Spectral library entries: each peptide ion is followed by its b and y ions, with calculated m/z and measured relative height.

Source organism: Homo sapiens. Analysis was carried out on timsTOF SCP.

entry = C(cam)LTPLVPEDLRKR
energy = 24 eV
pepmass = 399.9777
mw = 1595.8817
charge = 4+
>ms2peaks
(274.122 4695) "b2"
(286.703 5000) "y4(2+)"
(344.217 1786) "y5(2+)"
(375.170 4387) "b3"
(408.738 2705) "y6(2+)"
(457.264 10000) "y7(2+)"
(472.222 459) "b4"
(585.307 2805) "b5"
(687.426 3623) "y5"

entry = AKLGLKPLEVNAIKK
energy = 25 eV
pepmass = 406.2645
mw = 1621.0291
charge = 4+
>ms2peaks
(275.208 2803) "y2"
(313.223 3567) "b3"
(370.245 2421) "b4"
(388.292 6240) "y3"
(459.329 6240) "y4"
(475.805 3821) "b9(2+)"
(483.329 2676) "b5"
(506.313 10000) "y9(2+)"
(573.372 3376) "y5"
(611.424 1401) "b6"
(655.414 3440) "y12(2+)"
(672.440 3950) "y6"
(738.469 3376) "b14(2+)"
(801.483 5732) "y7"
(821.561 2039) "b8"
(914.567 2930) "y8"
(1011.620 764) "y9"

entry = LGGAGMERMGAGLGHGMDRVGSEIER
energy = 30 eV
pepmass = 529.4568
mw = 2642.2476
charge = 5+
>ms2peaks
(356.193 3684) "b5"
(417.246 5088) "y3"
(473.259 6313) "y8(2+)"
(487.233 4473) "b6"
(596.293 4736) "y10(2+)"
(624.804 7192) "y11(2+)"
(690.342 10000) "y6"
(721.844 5791) "y13(2+)"
(778.386 3245) "y14(2+)"
(789.410 1666) "y7"
(806.897 3948) "y15(2+)"
(870.926 2808) "y17(2+)"
(903.418 3071) "b9"
(927.930 5527) "b19(2+)"

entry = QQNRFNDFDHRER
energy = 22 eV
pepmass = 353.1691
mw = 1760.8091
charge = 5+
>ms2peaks
(299.164 10000) "y4(2+)"
(304.162 5176) "y2"
(356.678 1592) "y5(2+)"
(430.212 3931) "y6(2+)"
(460.263 2588) "y3"
(487.726 3083) "y7(2+)"
(544.747 3831) "y8(2+)"
(674.337 1144) "b5"

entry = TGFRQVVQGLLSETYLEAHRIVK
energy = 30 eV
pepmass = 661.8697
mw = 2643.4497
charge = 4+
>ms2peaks
(295.656 4973) "b5(2+)"
(306.145 3074) "b3"
(345.190 4358) "b6(2+)"
(359.265 2849) "y3"
(362.235 6870) "y6(2+)"
(394.724 2290) "b7(2+)"
(458.754 3240) "b8(2+)"
(462.246 2571) "b4"
(487.264 8213) "b9(2+)"
(515.366 1061) "y4"
(543.806 1453) "b10(2+)"
(590.305 10000) "b5"
(600.348 4133) "b11(2+)"
(615.354 3521) "y10(2+)"
(643.864 2793) "b12(2+)"
(652.425 3408) "y5"
(679.875 7319) "y11(2+)"
(689.373 7148) "b6"
(708.386 3352) "b13(2+)"
(723.391 8770) "y12(2+)"
(723.462 4133) "y6"
(758.910 3743) "b14(2+)"
(779.933 6255) "y13(2+)"
(788.441 4133) "b7"
(836.475 4470) "y14(2+)"
(852.505 2067) "y7"
(864.986 2737) "y15(2+)"
(916.500 2737) "b8"
(929.015 5029) "y16(2+)"
(965.589 3352) "y8"
(973.521 615) "b9"
(978.549 4189) "y17(2+)"
(1086.605 2067) "b10"

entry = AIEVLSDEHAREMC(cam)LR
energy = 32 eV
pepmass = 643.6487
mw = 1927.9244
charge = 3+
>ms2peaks
(224.620 361) "y3(2+)"
(314.171 10000) "b3"
(413.239 2410) "b4"
(432.713 1887) "y6(2+)"
(448.234 2048) "y3"
(526.324 1445) "b5"
(533.264 5220) "b10(2+)"
(536.761 1887) "y8(2+)"
(579.274 2810) "y4"
(601.282 5942) "y9(2+)"
(658.795 3132) "y10(2+)"
(702.311 5059) "y11(2+)"
(708.317 3052) "y5"
(758.853 4497) "y12(2+)"
(808.388 2450) "y13(2+)"
(872.909 2529) "y14(2+)"
(877.914 2571) "b15(2+)"
(935.455 2169) "y7"